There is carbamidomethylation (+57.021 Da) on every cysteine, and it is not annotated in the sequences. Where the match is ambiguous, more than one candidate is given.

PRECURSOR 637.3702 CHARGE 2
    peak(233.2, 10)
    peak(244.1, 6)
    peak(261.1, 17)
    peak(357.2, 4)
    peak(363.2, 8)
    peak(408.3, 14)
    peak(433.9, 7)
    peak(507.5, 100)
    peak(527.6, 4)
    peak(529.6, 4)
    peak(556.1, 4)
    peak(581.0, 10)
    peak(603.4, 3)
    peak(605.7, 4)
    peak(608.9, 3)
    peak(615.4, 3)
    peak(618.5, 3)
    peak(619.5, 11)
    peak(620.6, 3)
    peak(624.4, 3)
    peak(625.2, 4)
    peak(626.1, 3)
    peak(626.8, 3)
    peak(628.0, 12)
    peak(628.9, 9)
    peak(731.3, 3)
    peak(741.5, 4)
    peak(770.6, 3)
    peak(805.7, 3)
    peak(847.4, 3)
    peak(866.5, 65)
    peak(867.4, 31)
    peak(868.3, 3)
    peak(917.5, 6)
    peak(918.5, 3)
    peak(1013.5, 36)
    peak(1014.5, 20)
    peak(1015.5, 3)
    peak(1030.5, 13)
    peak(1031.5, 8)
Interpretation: IFFPNQGLLPK
Conf.: 0.99
Modifications: none
Theoretical neutral mass: 1272.7230 Da
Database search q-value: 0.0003
From protein: Lipoxygenase (KP509_38G012900, A0A8T2Q1X5)
Residues: 208-218
Protein's organism: Ceratopteris richardii
Residues the ladder does not order: P4-L8, P10-K11
Explained peaks: 233.2: a2, 244.1: y2, 261.1: b2, 357.2: y3, 408.3: b3, 433.9: y8 2+, 507.5: y9 2+, 581.0: y10 2+, 866.5: y8, 867.4: y8 isotope, 917.5: b8, 918.5: b8 isotope, 1013.5: y9, 1014.5: y9 isotope, 1030.5: b9, 1031.5: b9 isotope

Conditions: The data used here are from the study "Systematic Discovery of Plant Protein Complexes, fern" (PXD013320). The sample material stems from Ceratopteris richardii. Recorded for this sample: run type: fraction series; material: frond extract; extract: native extract, size exclusion chromatography. Enzyme used for proteolysis: trypsin. The spectra were recorded on Orbitrap Fusion. Fragments were measured at unit resolution, so match them within 0.5 m/z.